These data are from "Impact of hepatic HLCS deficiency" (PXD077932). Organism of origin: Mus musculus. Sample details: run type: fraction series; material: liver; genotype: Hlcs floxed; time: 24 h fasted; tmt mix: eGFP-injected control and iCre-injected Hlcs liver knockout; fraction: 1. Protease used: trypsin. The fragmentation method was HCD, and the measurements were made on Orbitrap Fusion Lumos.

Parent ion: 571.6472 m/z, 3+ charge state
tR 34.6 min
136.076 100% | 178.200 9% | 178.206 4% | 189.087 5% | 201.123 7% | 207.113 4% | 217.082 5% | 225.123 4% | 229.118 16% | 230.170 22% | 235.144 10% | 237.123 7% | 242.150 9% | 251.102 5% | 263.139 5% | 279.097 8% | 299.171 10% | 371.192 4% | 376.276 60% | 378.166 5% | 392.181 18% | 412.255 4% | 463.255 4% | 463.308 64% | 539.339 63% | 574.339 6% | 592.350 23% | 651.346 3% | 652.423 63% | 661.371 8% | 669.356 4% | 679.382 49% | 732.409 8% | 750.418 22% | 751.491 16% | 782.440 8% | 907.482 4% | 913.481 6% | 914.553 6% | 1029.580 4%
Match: LQGLSSLTYASESK[+229.1629] - 0.99
Mods: a TMT 6/10/11-plex tag on K14; Calculated mass: 1711.9195 Da; Precursor mass error: +0.1 ppm; Intensity explained: 62%; Cleavages seen: 9 of 13; From protein: Tetratricopeptide repeat protein 39C (Ttc39c, Q8VE09); Organism: Mus musculus; Neutral mass: 1711.920 Da
Assignments: [(136.076, "Y immonium"), (189.087, "int. SE-28"), (201.123, "int. LS"), (217.082, "int. SE"), (225.123, "b2-17"), (230.170, "cleaved tag"), (242.150, "b2"), (299.171, "b3"), (376.276, "y1"), (412.255, "b4"), (463.308, "y2"), (574.339, "y3-18"), (592.350, "y3"), (651.346, "y10^2+"), (661.371, "y4-18"), (679.382, "y4"), (732.409, "y5-18"), (750.418, "y5"), (782.440, "b8-18"), (913.481, "y6")]